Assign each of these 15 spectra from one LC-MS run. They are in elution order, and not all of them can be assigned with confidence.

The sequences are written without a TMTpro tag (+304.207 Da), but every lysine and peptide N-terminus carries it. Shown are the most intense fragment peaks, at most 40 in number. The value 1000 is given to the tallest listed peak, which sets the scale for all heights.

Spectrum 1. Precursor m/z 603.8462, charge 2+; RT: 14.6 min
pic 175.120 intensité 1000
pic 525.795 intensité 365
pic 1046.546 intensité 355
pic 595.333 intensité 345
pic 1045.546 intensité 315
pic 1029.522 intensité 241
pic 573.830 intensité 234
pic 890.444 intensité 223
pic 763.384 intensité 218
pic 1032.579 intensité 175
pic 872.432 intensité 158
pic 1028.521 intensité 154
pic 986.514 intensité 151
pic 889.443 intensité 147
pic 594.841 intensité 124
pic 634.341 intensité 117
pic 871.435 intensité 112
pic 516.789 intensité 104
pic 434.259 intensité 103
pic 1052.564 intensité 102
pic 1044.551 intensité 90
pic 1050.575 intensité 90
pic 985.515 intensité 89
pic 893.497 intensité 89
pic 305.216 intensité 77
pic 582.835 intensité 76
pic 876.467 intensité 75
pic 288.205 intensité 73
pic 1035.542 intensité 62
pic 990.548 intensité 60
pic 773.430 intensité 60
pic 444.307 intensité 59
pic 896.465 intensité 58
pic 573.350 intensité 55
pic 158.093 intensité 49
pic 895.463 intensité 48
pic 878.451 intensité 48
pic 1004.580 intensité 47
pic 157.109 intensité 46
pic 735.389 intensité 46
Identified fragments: 175.120 y1; 595.333 prec-NH3^2+; 763.384 b4; 1032.579 b6; 594.841 prec-H2O^2+; 634.341 b3; 516.789 b6^2+; 434.259 b1; 305.216 whole tag; 876.467 b5; 773.430 y6; 444.307 y3; 573.350 y4; 158.093 y1-NH3; 1004.580 a6; 157.109 y1-H2O; 735.389 a4
Best candidate: EAEEIRR, probability 0.85
Molecular formula: C44[13C]7H88N14[15N]2O17 | Mass error: +7.4 ppm | Bond coverage: 5 of 6 | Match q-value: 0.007 | Order not fixed by the main ion series: A2-E3

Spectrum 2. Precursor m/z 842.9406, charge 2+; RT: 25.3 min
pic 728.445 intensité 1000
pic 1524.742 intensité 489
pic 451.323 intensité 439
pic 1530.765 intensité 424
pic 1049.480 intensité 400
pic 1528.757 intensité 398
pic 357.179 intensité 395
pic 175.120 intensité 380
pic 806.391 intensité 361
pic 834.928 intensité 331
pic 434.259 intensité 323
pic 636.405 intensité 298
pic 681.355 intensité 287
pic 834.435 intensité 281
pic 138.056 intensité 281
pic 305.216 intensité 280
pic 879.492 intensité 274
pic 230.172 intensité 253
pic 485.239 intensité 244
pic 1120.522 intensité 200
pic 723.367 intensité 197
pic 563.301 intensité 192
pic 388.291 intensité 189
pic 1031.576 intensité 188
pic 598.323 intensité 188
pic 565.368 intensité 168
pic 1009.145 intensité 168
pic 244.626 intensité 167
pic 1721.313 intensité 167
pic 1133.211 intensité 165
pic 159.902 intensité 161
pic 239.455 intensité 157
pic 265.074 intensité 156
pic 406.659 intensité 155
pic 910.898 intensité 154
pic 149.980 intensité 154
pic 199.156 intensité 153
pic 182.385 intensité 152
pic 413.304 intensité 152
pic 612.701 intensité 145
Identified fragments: 451.323 y1; 1049.480 b6; 806.391 b4; 434.259 b1; 636.405 y3; 834.435 prec-NH3^2+; 305.216 whole tag; 879.492 y5; 1120.522 b7; 563.301 b2; 565.368 y2
Best candidate: EEQDNEANK, probability 0.99
Molecular formula: C57[13C]14H115N15[15N]4O27 | Mass error: +6.3 ppm | Bond coverage: 6 of 8 | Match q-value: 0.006 | Order not fixed by the main ion series: Q3-D4, N5-E6

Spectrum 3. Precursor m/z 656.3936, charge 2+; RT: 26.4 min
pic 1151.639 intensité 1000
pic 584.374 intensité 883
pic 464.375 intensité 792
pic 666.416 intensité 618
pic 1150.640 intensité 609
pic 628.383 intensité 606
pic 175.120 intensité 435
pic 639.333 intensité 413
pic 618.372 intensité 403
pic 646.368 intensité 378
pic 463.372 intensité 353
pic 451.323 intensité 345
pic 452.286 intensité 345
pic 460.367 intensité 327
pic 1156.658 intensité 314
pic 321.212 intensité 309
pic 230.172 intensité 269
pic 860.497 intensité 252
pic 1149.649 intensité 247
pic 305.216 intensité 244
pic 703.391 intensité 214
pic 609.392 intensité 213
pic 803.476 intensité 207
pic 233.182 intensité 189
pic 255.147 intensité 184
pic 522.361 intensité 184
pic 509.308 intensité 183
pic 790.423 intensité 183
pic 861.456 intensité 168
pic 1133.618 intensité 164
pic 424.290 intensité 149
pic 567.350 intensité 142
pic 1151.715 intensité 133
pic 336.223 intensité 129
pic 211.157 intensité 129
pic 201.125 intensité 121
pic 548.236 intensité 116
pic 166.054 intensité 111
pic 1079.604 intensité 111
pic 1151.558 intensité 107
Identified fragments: 666.416 y4; 618.372 a3; 646.368 b3; 451.323 y1; 452.286 b1; 860.497 y6; 305.216 whole tag; 703.391 b4; 609.392 y3; 803.476 y5; 522.361 y2; 509.308 b2; 790.423 b5; 861.456 b6; 424.290 a1
Best candidate: FGHGSAK, probability 0.99
Molecular formula: C47[13C]14H96N12[15N]4O15 | Mass error: +10.2 ppm | Bond coverage: 6 of 6 | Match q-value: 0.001 | Order not fixed by the main ion series: none

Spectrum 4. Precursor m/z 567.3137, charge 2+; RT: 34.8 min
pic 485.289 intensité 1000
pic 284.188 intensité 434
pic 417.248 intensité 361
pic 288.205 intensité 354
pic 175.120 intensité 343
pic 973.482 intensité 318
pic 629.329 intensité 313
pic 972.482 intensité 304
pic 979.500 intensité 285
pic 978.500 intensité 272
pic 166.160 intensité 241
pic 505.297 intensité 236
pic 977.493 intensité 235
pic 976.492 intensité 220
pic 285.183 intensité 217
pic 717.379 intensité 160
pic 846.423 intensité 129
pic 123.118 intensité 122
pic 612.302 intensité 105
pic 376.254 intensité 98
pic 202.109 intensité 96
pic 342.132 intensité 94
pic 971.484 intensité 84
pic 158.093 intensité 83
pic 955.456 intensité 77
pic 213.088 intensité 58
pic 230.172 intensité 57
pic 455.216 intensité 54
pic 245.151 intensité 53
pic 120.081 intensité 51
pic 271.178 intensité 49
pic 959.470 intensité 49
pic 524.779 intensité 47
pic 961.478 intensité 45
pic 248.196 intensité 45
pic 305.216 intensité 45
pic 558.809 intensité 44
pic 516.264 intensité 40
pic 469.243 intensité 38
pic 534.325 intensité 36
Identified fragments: 417.248 y3; 288.205 y2; 175.120 y1; 629.329 y5; 505.297 b2; 717.379 b4; 846.423 b5; 612.302 y5-NH3; 376.254 b1; 342.132 int. EPD; 158.093 y1-NH3; 455.216 int. PDEL; 271.178 y2-NH3; 305.216 whole tag
Best candidate: AEPDELR, probability 0.95
Molecular formula: C42[13C]7H81N11[15N]2O17 | Mass error: +7.0 ppm | Bond coverage: 5 of 6 | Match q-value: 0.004 | Order not fixed by the main ion series: P3-D4

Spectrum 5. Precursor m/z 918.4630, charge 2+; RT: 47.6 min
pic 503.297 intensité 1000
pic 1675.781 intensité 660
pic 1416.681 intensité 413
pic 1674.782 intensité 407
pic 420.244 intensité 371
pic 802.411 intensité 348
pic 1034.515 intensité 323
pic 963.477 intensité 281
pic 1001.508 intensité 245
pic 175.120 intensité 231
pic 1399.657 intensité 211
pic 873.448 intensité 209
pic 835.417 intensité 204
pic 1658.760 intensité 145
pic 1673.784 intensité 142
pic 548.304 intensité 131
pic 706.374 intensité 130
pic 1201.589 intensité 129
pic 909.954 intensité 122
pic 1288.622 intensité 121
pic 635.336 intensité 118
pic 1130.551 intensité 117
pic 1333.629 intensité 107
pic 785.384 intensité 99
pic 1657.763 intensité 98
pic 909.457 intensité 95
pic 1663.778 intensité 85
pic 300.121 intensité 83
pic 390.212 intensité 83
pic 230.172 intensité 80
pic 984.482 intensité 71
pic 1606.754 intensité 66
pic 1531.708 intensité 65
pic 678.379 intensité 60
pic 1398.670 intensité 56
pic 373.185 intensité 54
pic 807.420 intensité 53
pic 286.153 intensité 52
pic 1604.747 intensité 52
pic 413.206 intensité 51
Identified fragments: 503.297 y4; 1416.681 y13; 420.244 b1; 802.411 y7; 1034.515 b7; 963.477 b6; 1001.508 y9; 175.120 y1; 1399.657 y13-NH3; 873.448 y8; 835.417 b5; 548.304 b2; 706.374 b4; 1201.589 y11; 909.954 prec-NH3^2+; 1288.622 y12; 635.336 b3; 1130.551 y10; 1333.629 b10; 785.384 y7-NH3; 909.457 prec-H2O^2+; 300.121 int. PSD; 390.212 y3; 984.482 y9-NH3; 678.379 a4; 1398.670 y13-H2O; 373.185 y3-NH3; 807.420 a5; 286.153 y2-NH3; 413.206 int. PSDL
Best candidate: DQSAEQAPSDLSQR, probability 0.99
Molecular formula: C68[13C]7H123N21[15N]2O30 | Mass error: +7.2 ppm | Bond coverage: 10 of 13 | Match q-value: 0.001 | Order not fixed by the main ion series: P8-D10, S12-Q13

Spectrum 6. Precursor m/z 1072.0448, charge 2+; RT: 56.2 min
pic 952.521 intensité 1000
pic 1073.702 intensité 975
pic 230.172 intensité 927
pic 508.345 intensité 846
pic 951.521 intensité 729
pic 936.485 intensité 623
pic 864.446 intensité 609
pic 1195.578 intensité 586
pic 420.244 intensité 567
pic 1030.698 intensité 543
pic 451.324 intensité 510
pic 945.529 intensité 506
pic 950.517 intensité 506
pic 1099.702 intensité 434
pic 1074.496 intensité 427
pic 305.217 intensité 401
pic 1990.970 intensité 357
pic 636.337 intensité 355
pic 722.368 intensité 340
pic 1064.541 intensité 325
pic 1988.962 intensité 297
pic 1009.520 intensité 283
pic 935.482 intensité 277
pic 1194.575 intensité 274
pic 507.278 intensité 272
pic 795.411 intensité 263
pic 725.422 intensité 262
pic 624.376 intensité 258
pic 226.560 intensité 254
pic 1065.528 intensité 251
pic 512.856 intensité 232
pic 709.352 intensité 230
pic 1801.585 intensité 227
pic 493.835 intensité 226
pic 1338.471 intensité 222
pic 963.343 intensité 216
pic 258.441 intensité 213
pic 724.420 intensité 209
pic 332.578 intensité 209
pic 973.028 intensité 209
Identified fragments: 508.345 y2; 864.446 b6; 420.244 b1; 451.324 y1; 950.517 y6; 305.217 whole tag; 722.368 b4; 935.482 b7; 507.278 b2; 724.420 y4
Best candidate: DSQSAAAEEPETDGK, probability 0.99
Molecular formula: C76[13C]14H145N19[15N]4O36 | Mass error: +8.2 ppm | Bond coverage: 9 of 14 | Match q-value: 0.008 | Order not fixed by the main ion series: Q3-S4, P10-E11, T12-D13

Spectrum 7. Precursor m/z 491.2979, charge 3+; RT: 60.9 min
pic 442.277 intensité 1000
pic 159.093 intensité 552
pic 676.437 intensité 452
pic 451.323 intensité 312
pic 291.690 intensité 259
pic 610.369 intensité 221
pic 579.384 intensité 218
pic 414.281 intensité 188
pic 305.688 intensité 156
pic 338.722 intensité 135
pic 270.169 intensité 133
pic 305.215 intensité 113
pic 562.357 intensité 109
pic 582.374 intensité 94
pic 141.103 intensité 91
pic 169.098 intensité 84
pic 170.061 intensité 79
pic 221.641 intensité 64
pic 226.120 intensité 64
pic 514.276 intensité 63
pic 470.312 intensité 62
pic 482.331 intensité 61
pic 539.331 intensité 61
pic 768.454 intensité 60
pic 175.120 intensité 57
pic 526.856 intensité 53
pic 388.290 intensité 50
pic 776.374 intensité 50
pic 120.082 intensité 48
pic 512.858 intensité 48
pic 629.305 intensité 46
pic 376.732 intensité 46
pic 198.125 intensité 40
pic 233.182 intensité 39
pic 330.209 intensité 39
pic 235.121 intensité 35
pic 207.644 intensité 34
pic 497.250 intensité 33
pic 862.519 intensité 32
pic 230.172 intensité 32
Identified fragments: 442.277 b1; 159.093 immonium W; 676.437 y3; 451.323 y1; 610.369 b3; 579.384 y2; 414.281 a1; 305.688 b3^2+; 338.722 y3^2+; 270.169 b2^2+; 305.215 whole tag; 562.357 y2-NH3; 582.374 a3; 141.103 int. PA-CO; 169.098 int. PA; 221.641 b1^2+; 226.120 int. PQ; 539.331 b2; 198.125 int. PQ-CO; 330.209 y3-NH3^2+; 862.519 y4
Best candidate: HPAWPQK, probability 0.98
Molecular formula: C57[13C]14H108N14[15N]4O15 | Mass error: +8.6 ppm | Bond coverage: 6 of 6 | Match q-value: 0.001 | Order not fixed by the main ion series: none

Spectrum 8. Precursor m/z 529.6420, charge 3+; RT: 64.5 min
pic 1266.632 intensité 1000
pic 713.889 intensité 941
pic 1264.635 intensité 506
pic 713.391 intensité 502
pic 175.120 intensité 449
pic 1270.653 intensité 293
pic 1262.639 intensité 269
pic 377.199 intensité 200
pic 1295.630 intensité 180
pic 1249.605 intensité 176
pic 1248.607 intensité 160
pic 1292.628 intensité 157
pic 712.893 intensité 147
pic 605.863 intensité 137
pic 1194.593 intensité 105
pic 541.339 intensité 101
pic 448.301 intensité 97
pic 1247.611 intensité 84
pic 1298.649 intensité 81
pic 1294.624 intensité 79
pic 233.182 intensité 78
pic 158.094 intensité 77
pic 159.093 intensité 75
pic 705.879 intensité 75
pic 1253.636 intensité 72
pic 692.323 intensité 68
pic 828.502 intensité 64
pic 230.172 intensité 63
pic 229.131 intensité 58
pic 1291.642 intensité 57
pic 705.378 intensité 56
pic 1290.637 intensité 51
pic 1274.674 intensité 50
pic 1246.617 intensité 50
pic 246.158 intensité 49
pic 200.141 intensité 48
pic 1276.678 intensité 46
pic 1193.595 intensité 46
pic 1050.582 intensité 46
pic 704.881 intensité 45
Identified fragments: 175.120 y1; 377.199 y3; 605.863 b5^2+; 541.339 b4^2+; 448.301 b3^2+; 158.094 y1-NH3; 159.093 immonium W; 692.323 y5; 229.131 y2-NH3; 246.158 y2
Best candidate: GTKWEMAR, probability 0.99
Molecular formula: C58[13C]14H117N15[15N]4O18S | Mass error: +9.2 ppm | Bond coverage: 5 of 7 | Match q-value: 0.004 | Order not fixed by the main ion series: G1-K3

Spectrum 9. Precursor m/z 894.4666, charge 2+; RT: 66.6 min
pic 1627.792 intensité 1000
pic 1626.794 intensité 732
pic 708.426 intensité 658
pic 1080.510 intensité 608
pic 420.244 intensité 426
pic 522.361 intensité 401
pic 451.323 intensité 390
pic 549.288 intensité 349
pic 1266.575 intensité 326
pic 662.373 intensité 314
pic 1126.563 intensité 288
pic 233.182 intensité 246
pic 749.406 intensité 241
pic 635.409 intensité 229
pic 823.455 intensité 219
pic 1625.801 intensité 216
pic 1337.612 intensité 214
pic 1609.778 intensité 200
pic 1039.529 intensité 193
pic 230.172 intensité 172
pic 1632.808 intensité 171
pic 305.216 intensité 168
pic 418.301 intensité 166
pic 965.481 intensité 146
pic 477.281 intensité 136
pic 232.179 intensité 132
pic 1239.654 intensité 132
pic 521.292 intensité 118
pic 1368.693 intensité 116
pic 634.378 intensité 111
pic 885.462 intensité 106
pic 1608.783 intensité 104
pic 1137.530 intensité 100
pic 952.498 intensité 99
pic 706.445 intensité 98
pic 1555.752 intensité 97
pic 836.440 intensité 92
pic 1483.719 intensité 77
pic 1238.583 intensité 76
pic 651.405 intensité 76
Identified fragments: 708.426 y4; 1080.510 b7; 420.244 b1; 522.361 y2; 451.323 y1; 549.288 b2; 1266.575 b9; 662.373 b3; 1126.563 y8; 749.406 b4; 823.455 y5; 1337.612 b10; 1039.529 y7; 305.216 whole tag; 965.481 b6; 1239.654 y9; 521.292 a2; 1368.693 y10; 634.378 a3; 885.462 prec-H2O^2+; 1137.530 b8; 952.498 y6; 836.440 b5; 1238.583 a9; 651.405 y3
Best candidate: DELSSEDGEAK, probability 0.99
Molecular formula: C62[13C]14H124N14[15N]4O30 | Mass error: +5.8 ppm | Bond coverage: 10 of 10 | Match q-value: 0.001 | Order not fixed by the main ion series: none

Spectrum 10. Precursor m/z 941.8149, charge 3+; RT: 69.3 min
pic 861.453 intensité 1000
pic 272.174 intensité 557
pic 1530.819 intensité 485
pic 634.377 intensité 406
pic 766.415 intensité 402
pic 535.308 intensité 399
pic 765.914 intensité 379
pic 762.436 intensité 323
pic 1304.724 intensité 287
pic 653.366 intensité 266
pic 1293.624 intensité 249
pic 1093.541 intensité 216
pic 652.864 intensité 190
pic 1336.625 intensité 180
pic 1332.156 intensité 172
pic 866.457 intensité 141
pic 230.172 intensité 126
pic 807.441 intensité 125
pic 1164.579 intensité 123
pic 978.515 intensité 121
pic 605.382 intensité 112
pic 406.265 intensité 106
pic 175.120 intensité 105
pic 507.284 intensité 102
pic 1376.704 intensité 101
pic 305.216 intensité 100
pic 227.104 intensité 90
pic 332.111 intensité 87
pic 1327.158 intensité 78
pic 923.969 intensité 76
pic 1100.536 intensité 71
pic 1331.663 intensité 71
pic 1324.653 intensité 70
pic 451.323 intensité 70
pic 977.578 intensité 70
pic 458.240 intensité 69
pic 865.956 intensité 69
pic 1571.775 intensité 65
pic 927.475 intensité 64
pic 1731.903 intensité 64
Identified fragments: 272.174 y2; 1530.819 y11; 634.377 b3; 766.415 y11^2+ M+1; 535.308 b2; 765.914 y11^2+; 762.436 b4; 1304.724 y9; 653.366 y9^2+ M+1; 1293.624 b9; 1093.541 b7; 652.864 y9^2+; 866.457 y13^2+ M+1; 1164.579 b8; 978.515 b6; 406.265 b1; 175.120 y1; 305.216 whole tag; 227.104 int. EP; 332.111 int. TDD; 977.578 y6; 458.240 y4; 865.956 y13^2+
Best candidate: TEVQTDDAEPEPTESKGEPR, probability 0.99
Molecular formula: C106[13C]14H193N27[15N]4O46 | Mass error: +5.7 ppm | Bond coverage: 13 of 19 | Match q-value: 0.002 | Order not fixed by the main ion series: T5-D6, P10-E11, P12-E14, S15-K16, G17-E18

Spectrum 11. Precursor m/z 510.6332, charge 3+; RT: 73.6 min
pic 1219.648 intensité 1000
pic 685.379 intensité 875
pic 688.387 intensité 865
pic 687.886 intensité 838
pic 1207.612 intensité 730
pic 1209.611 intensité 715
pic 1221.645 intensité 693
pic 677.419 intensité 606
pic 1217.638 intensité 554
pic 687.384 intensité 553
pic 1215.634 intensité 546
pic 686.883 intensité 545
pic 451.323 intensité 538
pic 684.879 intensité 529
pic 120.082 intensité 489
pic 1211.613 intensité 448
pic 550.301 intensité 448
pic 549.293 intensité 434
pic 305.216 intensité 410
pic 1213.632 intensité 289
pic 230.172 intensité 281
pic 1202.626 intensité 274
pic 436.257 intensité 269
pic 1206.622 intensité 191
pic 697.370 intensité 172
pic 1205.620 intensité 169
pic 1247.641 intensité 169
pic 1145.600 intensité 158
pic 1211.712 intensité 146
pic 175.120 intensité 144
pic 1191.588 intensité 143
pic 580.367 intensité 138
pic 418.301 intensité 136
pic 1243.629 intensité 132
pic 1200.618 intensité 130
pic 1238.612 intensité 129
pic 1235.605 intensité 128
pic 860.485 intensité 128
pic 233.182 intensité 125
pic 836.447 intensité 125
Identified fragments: 677.419 y3; 451.323 y1; 120.082 immonium F; 550.301 b2; 305.216 whole tag; 436.257 b1; 697.370 b3; 580.367 y2; 836.447 b4-NH3
Best candidate: MNFRPEK, probability 0.99
Molecular formula: C56[13C]14H114N14[15N]4O17S | Mass error: +6.3 ppm | Bond coverage: 6 of 6 | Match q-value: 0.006 | Order not fixed by the main ion series: none

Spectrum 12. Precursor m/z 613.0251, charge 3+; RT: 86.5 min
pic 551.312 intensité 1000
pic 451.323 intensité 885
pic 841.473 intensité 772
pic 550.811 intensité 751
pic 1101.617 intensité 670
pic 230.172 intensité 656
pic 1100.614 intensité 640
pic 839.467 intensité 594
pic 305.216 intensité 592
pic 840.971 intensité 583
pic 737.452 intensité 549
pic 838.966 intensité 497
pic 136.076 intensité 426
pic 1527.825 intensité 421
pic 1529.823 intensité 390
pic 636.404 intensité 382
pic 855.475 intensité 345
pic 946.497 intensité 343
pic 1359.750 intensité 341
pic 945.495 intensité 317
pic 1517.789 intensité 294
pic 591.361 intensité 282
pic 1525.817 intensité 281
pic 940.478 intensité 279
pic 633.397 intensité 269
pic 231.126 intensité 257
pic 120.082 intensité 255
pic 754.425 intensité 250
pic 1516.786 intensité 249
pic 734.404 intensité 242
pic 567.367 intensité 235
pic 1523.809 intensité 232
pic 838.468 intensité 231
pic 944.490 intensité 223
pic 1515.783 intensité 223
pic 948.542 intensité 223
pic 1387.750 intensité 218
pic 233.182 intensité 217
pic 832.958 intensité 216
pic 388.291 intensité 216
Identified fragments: 551.312 b6^2+ M+1; 451.323 y1; 550.811 b6^2+; 1101.617 b6 M+1; 1100.614 b6; 305.216 whole tag; 737.452 y4; 136.076 immonium Y; 636.404 y3; 855.475 b4-NH3; 591.361 b2-NH3; 120.082 immonium F; 754.425 b3-NH3; 948.542 y6-NH3
Best candidate: RFYTIDTGQK, probability 0.90
Molecular formula: C71[13C]14H135N17[15N]4O23 | Mass error: +7.8 ppm | Bond coverage: 3 of 9 | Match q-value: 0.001 | Order not fixed by the main ion series: R1-D6, G8-Q9

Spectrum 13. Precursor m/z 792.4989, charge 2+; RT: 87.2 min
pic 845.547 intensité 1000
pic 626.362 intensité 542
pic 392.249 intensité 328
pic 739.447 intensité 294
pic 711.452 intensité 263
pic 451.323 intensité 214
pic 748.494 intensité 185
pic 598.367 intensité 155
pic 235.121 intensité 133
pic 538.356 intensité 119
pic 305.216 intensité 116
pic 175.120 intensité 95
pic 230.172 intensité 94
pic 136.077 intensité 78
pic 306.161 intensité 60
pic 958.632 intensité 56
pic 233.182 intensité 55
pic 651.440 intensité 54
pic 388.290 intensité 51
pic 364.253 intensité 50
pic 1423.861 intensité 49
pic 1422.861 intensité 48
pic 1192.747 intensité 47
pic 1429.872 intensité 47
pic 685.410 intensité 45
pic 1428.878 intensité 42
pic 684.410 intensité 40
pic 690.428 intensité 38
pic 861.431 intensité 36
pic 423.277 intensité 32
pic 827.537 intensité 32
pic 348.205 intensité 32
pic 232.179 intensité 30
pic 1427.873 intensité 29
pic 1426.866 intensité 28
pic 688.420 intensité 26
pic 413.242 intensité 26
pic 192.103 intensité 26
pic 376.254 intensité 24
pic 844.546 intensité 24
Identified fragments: 845.547 y5; 626.362 b3; 392.249 b1; 739.447 b4; 711.452 a4; 451.323 y1; 748.494 y4; 598.367 a3; 235.121 int. PH; 538.356 y2; 305.216 whole tag; 958.632 y6; 651.440 y3; 364.253 a1; 1192.747 y8; 423.277 y5^2+; 827.537 y5-H2O; 348.205 int. PHL
Best candidate: SPHLPPLSK, probability 0.99
Molecular formula: C61[13C]14H124N14[15N]4O18 | Mass error: +8.9 ppm | Bond coverage: 7 of 8 | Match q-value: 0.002 | Order not fixed by the main ion series: P2-H3

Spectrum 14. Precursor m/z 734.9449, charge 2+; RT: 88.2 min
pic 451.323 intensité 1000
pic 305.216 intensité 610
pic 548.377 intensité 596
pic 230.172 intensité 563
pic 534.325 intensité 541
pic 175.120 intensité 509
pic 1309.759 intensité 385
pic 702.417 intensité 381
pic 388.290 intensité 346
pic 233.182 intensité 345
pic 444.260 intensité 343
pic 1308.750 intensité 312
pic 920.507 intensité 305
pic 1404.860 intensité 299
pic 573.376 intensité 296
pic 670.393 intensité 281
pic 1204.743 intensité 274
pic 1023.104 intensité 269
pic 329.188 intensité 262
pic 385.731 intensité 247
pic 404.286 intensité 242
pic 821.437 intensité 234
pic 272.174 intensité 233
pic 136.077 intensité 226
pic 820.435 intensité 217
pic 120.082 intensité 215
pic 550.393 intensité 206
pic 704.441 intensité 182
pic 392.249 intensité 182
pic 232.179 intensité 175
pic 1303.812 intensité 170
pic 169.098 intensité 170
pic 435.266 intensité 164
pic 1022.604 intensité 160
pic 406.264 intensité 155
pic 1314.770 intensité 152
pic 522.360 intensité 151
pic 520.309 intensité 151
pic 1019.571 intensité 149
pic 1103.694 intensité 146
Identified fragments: 451.323 y1; 305.216 whole tag; 820.435 b4; 550.393 y2; 392.249 b1; 520.309 b2
Best candidate: SQWNVVK, probability 0.90
Molecular formula: C55[13C]14H111N13[15N]4O17 | Mass error: +3.9 ppm | Bond coverage: 5 of 6 | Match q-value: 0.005 | Order not fixed by the main ion series: W3-N4

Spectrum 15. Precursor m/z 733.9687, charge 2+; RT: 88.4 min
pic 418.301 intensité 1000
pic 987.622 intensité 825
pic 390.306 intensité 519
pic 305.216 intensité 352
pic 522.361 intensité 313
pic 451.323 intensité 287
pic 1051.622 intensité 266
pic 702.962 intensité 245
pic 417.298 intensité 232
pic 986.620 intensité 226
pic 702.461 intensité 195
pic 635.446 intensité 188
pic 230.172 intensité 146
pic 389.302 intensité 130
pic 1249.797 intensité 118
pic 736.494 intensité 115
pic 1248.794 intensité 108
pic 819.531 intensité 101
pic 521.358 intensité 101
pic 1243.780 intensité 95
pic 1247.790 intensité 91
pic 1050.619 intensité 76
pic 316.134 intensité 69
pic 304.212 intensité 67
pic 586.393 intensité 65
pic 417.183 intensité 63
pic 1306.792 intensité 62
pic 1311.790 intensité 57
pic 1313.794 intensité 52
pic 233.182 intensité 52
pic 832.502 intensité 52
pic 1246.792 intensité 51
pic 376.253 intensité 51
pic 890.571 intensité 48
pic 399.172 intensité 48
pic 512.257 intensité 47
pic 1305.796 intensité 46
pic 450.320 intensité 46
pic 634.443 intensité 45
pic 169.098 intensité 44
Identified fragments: 305.216 whole tag; 451.323 y1; 376.253 b1
Best candidate: AVAAAAGSLK, probability 0.60

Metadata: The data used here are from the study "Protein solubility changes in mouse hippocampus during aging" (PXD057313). Source species: Mus musculus. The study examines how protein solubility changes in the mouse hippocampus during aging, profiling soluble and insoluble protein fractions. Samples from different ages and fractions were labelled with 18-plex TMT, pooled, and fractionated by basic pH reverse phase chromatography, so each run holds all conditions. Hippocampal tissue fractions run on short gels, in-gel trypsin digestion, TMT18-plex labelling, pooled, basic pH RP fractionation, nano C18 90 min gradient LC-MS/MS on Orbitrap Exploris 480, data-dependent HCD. Recorded for this sample: run type: fraction series; material: hippocampus; fraction: 13. Proteins were cut into peptides with trypsin. MS instrument: Orbitrap Exploris 480 | fragmentation: HCD.